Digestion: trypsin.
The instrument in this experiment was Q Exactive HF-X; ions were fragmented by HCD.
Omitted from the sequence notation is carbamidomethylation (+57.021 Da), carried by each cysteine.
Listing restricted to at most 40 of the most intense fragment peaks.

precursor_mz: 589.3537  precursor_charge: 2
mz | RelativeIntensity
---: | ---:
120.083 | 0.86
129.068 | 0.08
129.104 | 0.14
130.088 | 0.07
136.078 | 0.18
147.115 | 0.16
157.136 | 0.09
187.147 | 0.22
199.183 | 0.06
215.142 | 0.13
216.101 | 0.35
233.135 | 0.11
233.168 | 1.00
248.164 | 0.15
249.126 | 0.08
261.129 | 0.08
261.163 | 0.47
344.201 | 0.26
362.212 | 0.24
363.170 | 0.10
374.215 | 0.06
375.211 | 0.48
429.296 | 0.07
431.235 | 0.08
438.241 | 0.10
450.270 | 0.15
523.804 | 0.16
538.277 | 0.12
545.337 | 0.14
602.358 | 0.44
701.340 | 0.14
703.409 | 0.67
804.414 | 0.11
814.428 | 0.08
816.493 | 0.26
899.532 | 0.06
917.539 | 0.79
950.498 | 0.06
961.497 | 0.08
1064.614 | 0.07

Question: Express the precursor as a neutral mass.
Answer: The calculation (m/z − 1.00728) × 2 returns 1176.693 Da.

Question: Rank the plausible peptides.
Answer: LFTLTGPTVTK
Confidence: 99%
Alternatives: none

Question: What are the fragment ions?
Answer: 120.08 Imm-F, 129.10 y1-H2O, 130.09 y1-NH3, 147.12 y1, 187.15 int(TL-CO), 215.14 int(TL), 233.17 a2, 248.16 y2, 249.13 int(FT), 261.16 b2, 344.20 b3-H2O, 362.21 b3, 450.27 y9-H2O++, 523.80 y10-H2O++, 545.34 y5, 602.36 y6, 703.41 y7, 816.49 y8, 899.53 y9-H2O, 917.54 y9, 1064.61 y10
Likely also present: TNFIYYPMK/2 at m/z 588.80, with 216.10 b2, 363.17 b3, 375.21 y3, 538.28 y4, 701.34 y5, 814.43 y6, 961.50 y7